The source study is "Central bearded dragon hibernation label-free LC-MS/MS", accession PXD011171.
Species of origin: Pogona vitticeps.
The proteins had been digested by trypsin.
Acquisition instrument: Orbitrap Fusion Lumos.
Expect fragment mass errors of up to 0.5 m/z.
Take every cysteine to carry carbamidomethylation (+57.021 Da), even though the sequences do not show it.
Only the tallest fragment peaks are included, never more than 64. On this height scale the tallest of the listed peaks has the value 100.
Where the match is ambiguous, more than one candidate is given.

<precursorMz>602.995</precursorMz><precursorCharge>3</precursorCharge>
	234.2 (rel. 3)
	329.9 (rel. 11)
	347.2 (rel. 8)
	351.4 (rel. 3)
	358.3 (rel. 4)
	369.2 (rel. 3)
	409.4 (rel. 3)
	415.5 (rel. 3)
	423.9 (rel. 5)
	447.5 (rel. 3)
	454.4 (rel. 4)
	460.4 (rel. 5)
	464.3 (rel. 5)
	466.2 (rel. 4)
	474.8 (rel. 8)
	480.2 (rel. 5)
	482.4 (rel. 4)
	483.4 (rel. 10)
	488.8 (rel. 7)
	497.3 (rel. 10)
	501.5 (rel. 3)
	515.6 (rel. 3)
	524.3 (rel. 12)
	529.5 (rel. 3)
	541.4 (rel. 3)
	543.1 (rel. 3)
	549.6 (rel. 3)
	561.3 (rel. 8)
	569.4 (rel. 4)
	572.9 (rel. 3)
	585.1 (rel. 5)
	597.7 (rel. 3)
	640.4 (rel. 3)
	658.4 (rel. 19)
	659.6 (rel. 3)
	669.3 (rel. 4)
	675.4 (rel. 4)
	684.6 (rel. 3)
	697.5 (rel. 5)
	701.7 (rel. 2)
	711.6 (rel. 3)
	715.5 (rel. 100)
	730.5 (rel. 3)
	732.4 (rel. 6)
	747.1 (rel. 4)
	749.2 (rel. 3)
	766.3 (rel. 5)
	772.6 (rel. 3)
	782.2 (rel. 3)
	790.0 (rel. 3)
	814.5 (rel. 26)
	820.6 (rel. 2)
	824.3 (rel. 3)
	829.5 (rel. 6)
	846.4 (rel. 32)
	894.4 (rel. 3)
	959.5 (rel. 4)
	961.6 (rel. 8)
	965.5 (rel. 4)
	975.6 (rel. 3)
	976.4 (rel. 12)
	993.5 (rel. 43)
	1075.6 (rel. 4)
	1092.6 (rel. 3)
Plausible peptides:
  VKGFENGNFVGPTILSK (prob. 99%)
Molecular formula: C83H131N21O24
Matched intensity: 63%
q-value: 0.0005
Protein: methylmalonate-semialdehyde dehydrogenase (CoA acylating) (ALDH6A1, A0A6J0UXF8)
Species: Pogona vitticeps
Precursor neutral mass: 1805.963 Da
Explained peaks: 715.5 [y7]; 993.5 [b9]; 846.4 [b8]; 814.5 [y8]; 658.4 [y6]; 976.4 [b9-NH3]; 329.9 [y6++]; 497.3 [b9++]; 961.6 [y9]; 347.2 [y3]; 732.4 [b7]; 697.5 [y7-H2O]; 423.9 [b8++]; 460.4 [y4]; 1075.6 [y10]; 675.4 [b6]; 234.2 [y2]; 659.6 [y6 iso1]; 1092.6 [b10]; 640.4 [y6-H2O]